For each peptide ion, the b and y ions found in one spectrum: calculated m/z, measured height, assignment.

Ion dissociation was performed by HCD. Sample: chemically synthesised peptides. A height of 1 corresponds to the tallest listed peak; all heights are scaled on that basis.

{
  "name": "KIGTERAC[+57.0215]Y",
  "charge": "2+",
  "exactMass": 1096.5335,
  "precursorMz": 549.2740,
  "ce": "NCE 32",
  "peak_list": [[242.186, 0.050, "b_2"], [569.250, 0.110, "y_4"], [698.293, 0.080, "y_5"], [799.340, 0.080, "y_6"], [856.362, 1.000, "y_7"], [969.446, 0.420, "y_8"]]
}

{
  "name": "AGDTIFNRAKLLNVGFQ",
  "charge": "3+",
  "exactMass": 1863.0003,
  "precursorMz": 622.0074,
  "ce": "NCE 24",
  "peak_list": [[129.066, 0.060, "b_2"], [147.076, 1.000, "y_1"], [244.093, 0.060, "b_3"], [294.145, 0.290, "y_2"], [345.140, 0.110, "b_4"], [351.166, 0.060, "y_3"], [450.235, 0.040, "y_4"], [458.225, 0.090, "b_5"], [564.278, 0.020, "y_5"], [594.330, 0.020, "b_11++"], [605.293, 0.020, "b_6"], [630.365, 0.020, "y_11++"], [650.872, 0.050, "b_12++"], [703.899, 0.210, "y_12++"], [707.894, 0.090, "b_13++"], [757.428, 0.120, "b_14++"], [760.441, 0.090, "y_13++"], [785.939, 0.430, "b_15++"], [810.965, 0.100, "y_14++"], [859.473, 0.560, "b_16++"], [868.478, 0.120, "y_15++"], [875.437, 0.040, "b_8"], [896.989, 0.080, "y_16++"], [946.474, 0.070, "b_9"]]
}

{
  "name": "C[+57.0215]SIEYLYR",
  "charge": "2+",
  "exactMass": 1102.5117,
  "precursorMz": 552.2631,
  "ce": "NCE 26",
  "peak_list": [[175.119, 0.090, "y_1"], [248.070, 0.460, "b_2"], [338.182, 0.200, "y_2"], [361.154, 0.180, "b_3"], [428.732, 0.020, "y_6++"], [451.266, 0.240, "y_3"], [490.197, 0.120, "b_4"], [614.330, 0.600, "y_4"], [653.260, 0.030, "b_5"], [743.372, 1.000, "y_5"], [766.344, 0.010, "b_6"], [856.456, 0.780, "y_6"], [943.488, 0.240, "y_7"]]
}

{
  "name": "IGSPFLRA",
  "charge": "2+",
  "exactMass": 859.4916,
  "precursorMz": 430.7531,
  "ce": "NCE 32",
  "peak_list": [[171.113, 0.340, "b_2"], [246.156, 0.050, "y_2"], [258.145, 0.070, "b_3"], [302.184, 0.410, "y_5++"], [345.700, 0.040, "y_6++"], [359.240, 0.170, "y_3"], [506.309, 0.450, "y_4"], [603.361, 0.720, "y_5"], [690.393, 0.270, "y_6"], [747.415, 1.000, "y_7"]]
}

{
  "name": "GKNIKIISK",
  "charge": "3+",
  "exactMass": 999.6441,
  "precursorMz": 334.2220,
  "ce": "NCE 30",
  "peak_list": [[147.113, 0.330, "y_1"], [186.124, 0.480, "b_2"], [230.660, 0.030, "y_4++"], [234.145, 1.000, "y_2"], [271.176, 0.030, "b_5++"], [300.167, 0.330, "b_3"], [327.719, 0.070, "b_6++"], [347.229, 0.460, "y_3"], [351.250, 0.030, "y_6++"], [408.271, 0.100, "y_7++"], [413.251, 0.230, "b_4"], [460.313, 0.290, "y_4"], [541.346, 0.090, "b_5"], [588.408, 0.170, "y_5"], [654.430, 0.070, "b_6"]]
}

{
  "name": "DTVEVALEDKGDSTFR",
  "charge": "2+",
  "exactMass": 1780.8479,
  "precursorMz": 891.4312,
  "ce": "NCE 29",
  "peak_list": [[175.119, 0.110, "y_1"], [217.082, 0.120, "b_2"], [316.150, 0.160, "b_3"], [445.193, 0.840, "b_4"], [510.267, 0.460, "y_4"], [544.261, 0.400, "b_5"], [615.298, 0.180, "b_6"], [619.804, 0.170, "y_11++"], [669.338, 0.290, "y_12++"], [682.315, 0.310, "y_6"], [733.860, 0.380, "y_13++"], [783.394, 0.330, "y_14++"], [810.410, 0.530, "y_7"], [925.437, 0.410, "y_8"], [1054.480, 0.690, "y_9"], [1167.564, 0.770, "y_10"], [1238.601, 1.000, "y_11"], [1337.670, 0.330, "y_12"], [1466.712, 0.140, "y_13"]]
}

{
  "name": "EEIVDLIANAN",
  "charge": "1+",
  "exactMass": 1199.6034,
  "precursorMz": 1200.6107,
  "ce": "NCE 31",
  "peak_list": [[259.092, 0.530, "b_2"], [318.141, 0.120, "y_3"], [372.177, 0.770, "b_3"], [389.178, 0.080, "y_4"], [471.245, 0.220, "b_4"], [586.272, 1.000, "b_5"], [699.356, 0.900, "b_6"], [812.440, 0.200, "b_7"], [1068.557, 0.140, "b_10"]]
}

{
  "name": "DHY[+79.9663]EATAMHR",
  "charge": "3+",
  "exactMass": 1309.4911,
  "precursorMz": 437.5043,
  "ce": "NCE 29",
  "peak_list": [[156.593, 0.120, "y_2++"], [175.119, 0.390, "y_1"], [222.113, 0.190, "y_3++"], [253.093, 0.320, "b_2"], [257.631, 0.280, "y_4++"], [308.155, 0.140, "y_5++"], [312.178, 0.580, "y_2"], [343.674, 0.030, "y_6++"], [399.129, 0.090, "b_6++"], [443.218, 1.000, "y_3"], [496.123, 0.190, "b_3"], [514.255, 0.960, "y_4"], [529.710, 0.030, "y_8++"], [615.303, 0.220, "y_5"], [625.165, 0.520, "b_4"], [686.340, 0.030, "y_6"], [696.203, 0.520, "b_5"], [797.250, 0.090, "b_6"], [868.287, 0.030, "b_7"]]
}